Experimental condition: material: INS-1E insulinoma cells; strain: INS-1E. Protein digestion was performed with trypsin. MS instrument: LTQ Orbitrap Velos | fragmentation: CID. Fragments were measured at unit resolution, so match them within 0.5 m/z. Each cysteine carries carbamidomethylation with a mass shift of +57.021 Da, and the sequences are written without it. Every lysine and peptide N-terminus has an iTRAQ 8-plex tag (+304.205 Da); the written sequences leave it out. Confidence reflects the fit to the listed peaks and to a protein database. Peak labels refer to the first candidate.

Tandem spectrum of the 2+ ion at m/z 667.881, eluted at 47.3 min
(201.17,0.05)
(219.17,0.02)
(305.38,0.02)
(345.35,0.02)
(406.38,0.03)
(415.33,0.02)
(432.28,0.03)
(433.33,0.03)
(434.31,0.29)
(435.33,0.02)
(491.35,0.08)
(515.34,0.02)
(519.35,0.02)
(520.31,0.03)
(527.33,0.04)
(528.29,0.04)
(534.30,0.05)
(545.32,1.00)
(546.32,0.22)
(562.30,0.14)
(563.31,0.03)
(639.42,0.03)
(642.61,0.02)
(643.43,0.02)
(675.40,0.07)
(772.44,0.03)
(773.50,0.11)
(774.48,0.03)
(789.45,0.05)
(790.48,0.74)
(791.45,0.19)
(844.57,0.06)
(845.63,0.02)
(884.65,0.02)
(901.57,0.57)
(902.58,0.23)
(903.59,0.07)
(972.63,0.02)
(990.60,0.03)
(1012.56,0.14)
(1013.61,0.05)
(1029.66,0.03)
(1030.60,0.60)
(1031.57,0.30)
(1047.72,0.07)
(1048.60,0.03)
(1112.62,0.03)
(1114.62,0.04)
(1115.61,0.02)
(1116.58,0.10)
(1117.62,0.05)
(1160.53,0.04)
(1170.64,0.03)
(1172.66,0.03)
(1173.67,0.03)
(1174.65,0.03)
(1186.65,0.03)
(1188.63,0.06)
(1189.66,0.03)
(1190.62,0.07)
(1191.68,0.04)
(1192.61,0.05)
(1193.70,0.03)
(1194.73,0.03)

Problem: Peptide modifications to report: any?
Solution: No.

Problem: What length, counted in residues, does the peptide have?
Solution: Residues: 10.

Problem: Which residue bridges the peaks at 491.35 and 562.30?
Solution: Between the peaks lies a gap of 70.95, matching alanine (A), for which the residue mass is 71.04.

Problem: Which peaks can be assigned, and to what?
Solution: y3 345.35; a1 406.38; y4-17 415.33; y4 432.28; b1 434.31; b1+i 435.33; b2 491.35; y5-18 527.33; a3 534.30; y5 545.32; y5+i 546.32; b3 562.30; b3+i 563.31; y6-17 643.43; b4 675.40; b5-18 772.44; y7 773.50; y7+i 774.48; b5 790.48; b5+i 791.45; y8 844.57; y8+i 845.63; y9 901.57; y9+i 902.58; b6 903.59; b7-18 972.63; b7 990.60; b8-18 1029.66; b8 1047.72; b8+i 1048.60

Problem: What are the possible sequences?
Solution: EGALDLSGLR
Conf.: almost certain, 99%
Other contenders: none